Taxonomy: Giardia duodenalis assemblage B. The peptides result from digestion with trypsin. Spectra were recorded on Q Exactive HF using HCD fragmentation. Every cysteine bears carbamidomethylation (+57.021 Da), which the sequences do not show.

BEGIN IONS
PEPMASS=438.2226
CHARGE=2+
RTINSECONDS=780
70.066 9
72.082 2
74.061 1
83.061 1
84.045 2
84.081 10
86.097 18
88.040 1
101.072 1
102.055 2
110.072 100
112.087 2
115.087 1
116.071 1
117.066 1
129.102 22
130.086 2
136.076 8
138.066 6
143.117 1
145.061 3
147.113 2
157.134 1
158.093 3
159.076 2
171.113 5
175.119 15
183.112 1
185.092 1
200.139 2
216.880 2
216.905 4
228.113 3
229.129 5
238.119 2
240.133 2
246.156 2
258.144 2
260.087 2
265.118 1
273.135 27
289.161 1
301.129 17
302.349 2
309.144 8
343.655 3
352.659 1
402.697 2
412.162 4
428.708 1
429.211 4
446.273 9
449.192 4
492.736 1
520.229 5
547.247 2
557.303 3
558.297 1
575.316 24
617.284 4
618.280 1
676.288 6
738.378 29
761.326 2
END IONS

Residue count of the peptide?
7 amino acid residues.

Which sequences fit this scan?
HYESIAR 0.99

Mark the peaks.
y1+ (175.119), y2+ (246.156), y4+ (446.273), y5+ (575.316), y6+ (738.378), b2+ (301.129), y1-NH3+ (158.093), y2-NH3+ (229.129), y5-H2O+ (557.303), b3-H2O+ (412.162), a2+ (273.135), immonium E-H2O (84.045), immonium L/I (86.097), immonium E (102.055), immonium H (110.072), immonium R-NH3 (112.087), immonium Y (136.076)

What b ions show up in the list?
b2.

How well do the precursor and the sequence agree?
Referenced to the computed m/z of 438.2221, the error is +1.1 ppm.

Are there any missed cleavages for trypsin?
The peptide contains none.

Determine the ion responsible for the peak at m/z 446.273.
It is y4+ at m/z 446.273: the last 4 residues (SIAR), charge 1+.